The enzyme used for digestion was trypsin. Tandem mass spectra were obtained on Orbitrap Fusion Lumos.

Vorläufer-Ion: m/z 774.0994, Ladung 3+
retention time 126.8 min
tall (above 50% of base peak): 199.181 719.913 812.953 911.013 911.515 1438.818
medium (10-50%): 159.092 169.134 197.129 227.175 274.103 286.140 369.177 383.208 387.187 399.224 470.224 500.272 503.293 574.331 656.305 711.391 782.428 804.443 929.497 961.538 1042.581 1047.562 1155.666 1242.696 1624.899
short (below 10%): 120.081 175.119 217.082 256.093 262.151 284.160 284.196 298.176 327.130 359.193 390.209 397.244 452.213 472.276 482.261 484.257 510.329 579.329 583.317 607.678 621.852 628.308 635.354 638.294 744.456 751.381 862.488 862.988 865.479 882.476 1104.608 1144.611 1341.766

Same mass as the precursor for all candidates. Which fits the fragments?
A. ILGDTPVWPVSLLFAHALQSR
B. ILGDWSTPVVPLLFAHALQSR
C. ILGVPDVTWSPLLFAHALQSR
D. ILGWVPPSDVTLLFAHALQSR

Answer: A

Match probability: 0.99
Identified fragments: {"120.081": "immonium F", "159.092": "immonium W", "169.134": "internal-PV-CO", "175.119": "y1", "197.129": "internal-PV", "199.181": "a2", "217.082": "internal-DT", "227.175": "b2", "256.093": "internal-GDT-H2O", "262.151": "y2", "274.103": "internal-GDT", "284.160": "internal-PVS", "284.196": "b3", "286.140": "internal-LGD", "298.176": "internal-TPV", "383.208": "y7-NH3(2+)", "387.187": "internal-LGDT", "390.209": "y3", "397.244": "internal-PVSL", "399.224": "b4", "472.276": "a5", "482.261": "b5-H2O", "484.257": "internal-TPVW", "500.272": "b5", "503.293": "y4", "510.329": "internal-PVSLL", "574.331": "y5", "579.329": "internal-PVWPV", "621.852": "y11(2+)", "711.391": "y6", "719.913": "y13(2+)", "782.428": "y7", "804.443": "y14-NH3(2+)", "812.953": "y14(2+)", "862.488": "y15(2+)", "862.988": "y15(2+) M+1", "882.476": "b8", "911.013": "y16(2+)", "911.515": "y16(2+) M+1", "929.497": "y8", "961.538": "y17(2+)", "1042.581": "y9", "1047.562": "y19(2+)", "1155.666": "y10", "1242.696": "y11", "1341.766": "y12", "1438.818": "y13", "1624.899": "y14"}